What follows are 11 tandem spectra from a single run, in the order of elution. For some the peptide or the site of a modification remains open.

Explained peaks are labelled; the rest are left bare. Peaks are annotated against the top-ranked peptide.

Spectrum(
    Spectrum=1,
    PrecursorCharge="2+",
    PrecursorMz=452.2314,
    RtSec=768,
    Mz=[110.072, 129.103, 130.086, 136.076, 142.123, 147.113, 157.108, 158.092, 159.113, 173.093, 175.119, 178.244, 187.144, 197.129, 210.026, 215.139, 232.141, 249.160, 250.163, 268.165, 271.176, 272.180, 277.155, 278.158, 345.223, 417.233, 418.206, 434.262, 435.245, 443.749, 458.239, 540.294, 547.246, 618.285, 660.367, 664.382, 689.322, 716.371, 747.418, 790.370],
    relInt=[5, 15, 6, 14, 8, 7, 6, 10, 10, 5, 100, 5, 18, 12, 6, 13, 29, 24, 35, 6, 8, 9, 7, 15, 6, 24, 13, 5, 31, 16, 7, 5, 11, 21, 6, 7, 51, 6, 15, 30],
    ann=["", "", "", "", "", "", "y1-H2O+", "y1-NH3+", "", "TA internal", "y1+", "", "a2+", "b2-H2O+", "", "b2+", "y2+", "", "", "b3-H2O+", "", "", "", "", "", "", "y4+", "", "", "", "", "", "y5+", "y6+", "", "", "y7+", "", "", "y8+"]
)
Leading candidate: ITAAEADGR (99%)
Cleavages seen: 7 of 8 | Termini: one end was not made by the enzyme

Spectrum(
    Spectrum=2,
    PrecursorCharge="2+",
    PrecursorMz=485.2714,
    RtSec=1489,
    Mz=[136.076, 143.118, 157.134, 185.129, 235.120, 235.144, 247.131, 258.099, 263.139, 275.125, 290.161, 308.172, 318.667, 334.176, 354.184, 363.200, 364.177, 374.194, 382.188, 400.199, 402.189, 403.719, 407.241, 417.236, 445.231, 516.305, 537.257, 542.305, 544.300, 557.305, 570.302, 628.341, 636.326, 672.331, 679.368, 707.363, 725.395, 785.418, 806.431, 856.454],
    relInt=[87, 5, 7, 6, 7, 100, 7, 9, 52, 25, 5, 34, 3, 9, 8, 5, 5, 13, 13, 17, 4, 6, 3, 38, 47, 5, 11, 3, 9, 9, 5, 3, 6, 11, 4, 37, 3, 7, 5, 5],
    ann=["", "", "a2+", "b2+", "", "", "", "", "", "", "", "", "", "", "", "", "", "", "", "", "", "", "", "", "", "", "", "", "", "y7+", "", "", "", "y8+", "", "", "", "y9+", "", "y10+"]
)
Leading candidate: IAIDGPAGAGK (80%)

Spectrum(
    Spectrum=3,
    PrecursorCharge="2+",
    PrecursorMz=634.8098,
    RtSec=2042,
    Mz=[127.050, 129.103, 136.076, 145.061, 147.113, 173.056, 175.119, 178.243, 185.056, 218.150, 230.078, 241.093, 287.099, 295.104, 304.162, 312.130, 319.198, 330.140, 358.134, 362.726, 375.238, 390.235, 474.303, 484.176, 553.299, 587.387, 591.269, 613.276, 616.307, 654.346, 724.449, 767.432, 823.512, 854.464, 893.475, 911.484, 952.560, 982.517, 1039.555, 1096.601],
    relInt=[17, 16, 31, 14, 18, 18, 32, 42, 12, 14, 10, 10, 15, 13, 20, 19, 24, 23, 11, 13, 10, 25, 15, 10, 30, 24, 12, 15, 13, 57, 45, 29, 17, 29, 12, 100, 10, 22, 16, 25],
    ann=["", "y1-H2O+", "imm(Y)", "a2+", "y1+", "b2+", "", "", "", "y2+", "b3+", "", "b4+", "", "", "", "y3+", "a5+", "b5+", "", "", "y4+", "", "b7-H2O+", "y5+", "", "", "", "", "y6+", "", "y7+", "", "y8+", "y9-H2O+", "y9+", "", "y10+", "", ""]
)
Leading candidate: N[+0.9840]GGGAGSITYATAK (98%)
Cleavages seen: 12 of 13

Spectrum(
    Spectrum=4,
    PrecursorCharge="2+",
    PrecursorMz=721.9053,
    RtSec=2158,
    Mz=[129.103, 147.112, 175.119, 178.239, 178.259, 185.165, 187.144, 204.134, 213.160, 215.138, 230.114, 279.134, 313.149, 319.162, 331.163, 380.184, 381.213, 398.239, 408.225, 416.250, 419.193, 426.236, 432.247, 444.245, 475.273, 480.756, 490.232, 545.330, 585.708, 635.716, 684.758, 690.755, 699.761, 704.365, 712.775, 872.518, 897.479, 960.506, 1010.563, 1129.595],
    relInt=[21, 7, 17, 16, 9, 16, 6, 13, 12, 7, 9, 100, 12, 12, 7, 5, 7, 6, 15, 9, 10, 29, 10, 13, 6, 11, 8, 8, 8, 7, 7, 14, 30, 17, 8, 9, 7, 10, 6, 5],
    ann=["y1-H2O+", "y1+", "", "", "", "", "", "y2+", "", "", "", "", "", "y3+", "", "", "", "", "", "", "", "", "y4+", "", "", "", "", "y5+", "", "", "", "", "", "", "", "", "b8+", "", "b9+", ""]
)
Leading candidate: KNQGEVQIIIDGK via the M+1 peak (90%)
Cleavages seen: 5 of 12

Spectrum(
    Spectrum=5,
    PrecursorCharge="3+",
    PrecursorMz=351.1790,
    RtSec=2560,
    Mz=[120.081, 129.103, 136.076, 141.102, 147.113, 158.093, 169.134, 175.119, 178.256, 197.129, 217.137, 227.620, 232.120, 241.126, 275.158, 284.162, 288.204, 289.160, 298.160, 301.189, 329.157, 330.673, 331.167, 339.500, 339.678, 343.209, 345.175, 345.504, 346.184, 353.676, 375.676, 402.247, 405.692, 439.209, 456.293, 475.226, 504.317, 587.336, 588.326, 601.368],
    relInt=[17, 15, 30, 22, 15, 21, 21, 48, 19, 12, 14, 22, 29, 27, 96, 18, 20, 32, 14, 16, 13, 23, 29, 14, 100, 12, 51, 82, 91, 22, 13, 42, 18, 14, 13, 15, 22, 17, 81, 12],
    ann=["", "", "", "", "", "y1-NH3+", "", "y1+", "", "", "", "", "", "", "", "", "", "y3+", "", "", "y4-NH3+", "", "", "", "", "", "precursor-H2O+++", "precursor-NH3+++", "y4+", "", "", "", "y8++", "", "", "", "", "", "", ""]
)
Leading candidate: QIAILEGGGR and a calcium ion in place of two protons (+37.947 Da), position not fixed by the fragments (40%)

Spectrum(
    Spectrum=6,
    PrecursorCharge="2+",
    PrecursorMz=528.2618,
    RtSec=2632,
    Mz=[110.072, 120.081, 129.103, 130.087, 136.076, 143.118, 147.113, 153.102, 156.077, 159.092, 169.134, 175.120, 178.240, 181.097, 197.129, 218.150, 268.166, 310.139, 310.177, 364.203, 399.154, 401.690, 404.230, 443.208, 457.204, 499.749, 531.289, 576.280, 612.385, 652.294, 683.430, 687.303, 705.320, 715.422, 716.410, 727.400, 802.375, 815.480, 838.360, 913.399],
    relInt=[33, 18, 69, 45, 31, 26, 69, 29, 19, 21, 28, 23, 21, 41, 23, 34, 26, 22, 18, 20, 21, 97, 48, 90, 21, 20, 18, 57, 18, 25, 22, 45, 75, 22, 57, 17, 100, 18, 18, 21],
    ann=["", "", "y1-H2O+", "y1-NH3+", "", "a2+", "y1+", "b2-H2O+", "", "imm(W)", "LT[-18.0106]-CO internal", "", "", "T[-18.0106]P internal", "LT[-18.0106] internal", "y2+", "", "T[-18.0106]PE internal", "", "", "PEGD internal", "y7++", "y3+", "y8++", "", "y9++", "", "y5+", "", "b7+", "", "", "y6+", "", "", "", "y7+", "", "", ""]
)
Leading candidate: GLT[-18.0106]PEGDWAK (85%)
Cleavages seen: 8 of 9

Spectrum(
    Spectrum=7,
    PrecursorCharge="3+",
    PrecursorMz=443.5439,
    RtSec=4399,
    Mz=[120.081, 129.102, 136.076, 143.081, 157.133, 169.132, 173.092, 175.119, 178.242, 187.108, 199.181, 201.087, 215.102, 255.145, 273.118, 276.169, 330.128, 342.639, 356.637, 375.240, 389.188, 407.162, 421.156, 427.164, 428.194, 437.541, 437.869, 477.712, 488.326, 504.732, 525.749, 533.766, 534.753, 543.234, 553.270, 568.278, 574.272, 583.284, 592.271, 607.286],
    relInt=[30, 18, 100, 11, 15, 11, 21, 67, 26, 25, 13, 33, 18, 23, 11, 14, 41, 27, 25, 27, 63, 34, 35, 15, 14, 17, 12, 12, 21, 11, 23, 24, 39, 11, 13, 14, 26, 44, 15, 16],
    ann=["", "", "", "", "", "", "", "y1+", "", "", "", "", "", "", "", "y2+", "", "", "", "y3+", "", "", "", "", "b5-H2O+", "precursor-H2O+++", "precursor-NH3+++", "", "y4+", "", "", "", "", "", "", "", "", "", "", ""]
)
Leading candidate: SMGVAVEELVTR + a calcium ion in place of two protons (+37.947 Da) (site open) (40%)

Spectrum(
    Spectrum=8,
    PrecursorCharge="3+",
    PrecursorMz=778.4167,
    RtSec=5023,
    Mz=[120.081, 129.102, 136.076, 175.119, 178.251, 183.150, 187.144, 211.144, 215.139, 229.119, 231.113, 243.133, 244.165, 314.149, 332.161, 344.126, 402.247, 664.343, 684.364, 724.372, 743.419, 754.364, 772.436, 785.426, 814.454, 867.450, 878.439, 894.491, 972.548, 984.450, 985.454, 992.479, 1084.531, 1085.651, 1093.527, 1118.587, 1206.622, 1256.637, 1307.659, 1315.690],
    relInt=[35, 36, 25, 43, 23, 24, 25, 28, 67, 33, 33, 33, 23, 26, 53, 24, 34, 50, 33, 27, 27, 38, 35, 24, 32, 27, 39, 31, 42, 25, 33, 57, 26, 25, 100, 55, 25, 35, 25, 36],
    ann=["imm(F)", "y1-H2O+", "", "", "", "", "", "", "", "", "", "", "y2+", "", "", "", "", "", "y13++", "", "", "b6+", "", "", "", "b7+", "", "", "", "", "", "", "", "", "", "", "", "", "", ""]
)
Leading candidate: NIHFNQIVPPADVDVIM[+15.9949]VAPK (60%)

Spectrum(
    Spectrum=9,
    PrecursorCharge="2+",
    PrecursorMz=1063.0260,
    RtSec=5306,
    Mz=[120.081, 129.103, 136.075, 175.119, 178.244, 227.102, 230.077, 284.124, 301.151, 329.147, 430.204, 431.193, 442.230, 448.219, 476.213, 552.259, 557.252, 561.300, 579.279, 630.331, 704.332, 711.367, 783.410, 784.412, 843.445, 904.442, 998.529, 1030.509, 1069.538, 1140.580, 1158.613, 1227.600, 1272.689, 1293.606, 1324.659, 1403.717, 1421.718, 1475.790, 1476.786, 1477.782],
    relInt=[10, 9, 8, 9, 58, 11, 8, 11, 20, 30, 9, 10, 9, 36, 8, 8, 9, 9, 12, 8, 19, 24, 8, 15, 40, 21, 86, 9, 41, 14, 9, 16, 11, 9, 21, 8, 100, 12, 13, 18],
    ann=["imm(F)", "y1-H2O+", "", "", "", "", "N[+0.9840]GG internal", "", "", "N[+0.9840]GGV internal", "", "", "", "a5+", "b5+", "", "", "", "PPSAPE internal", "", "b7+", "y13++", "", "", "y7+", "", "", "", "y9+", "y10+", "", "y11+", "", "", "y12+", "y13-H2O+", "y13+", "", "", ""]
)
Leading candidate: FN[+0.9840]GGVIDPPSAPEPLDEELK (85%)
Cleavages seen: 7 of 19

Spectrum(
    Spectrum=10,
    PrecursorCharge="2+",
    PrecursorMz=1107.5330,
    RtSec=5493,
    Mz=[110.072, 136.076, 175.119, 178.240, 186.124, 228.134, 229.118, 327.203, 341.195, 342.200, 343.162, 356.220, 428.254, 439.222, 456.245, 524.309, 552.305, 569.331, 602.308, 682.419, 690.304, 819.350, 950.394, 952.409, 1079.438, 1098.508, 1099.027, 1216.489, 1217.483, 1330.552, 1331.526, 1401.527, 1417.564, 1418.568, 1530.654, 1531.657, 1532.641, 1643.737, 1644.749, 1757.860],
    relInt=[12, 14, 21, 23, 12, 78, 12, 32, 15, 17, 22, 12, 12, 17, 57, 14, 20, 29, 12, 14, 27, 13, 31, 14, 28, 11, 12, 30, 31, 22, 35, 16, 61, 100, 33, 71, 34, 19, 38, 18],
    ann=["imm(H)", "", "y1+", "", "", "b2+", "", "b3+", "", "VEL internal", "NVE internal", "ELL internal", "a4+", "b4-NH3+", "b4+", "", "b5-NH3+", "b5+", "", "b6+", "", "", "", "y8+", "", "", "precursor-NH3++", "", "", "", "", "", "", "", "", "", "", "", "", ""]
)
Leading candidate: LNVELLLSNHEMECPTCIR (85%)
Cleavages seen: 7 of 18

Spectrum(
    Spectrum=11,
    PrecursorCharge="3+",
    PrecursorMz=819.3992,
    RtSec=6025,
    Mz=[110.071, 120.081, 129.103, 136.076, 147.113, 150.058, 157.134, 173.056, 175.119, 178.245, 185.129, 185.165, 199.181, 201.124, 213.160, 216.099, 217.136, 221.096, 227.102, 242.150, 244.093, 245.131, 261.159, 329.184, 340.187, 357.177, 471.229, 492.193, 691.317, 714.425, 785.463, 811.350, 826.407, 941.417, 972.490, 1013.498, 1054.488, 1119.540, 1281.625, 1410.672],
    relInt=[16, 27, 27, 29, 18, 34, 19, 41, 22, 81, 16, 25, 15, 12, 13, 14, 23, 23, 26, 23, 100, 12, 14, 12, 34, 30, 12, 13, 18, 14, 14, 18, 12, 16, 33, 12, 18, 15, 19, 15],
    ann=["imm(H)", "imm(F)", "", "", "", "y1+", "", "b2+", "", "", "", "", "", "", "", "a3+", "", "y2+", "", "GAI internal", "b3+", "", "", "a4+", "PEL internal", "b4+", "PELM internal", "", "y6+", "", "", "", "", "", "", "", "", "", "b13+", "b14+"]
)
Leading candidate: DGAILANAGHFDVEINKPELMAM (90%)
Cleavages seen: 8 of 22 | Termini: one end was not made by the enzyme

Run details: Sample species: Moorella thermoacetica ATCC 39073. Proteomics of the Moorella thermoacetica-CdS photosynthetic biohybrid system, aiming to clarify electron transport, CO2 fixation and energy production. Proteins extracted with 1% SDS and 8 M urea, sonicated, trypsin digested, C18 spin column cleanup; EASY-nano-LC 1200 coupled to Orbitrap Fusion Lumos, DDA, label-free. The protease here was trypsin. The peptide ions were fragmented by HCD; the mass spectrometer was Orbitrap Fusion Lumos.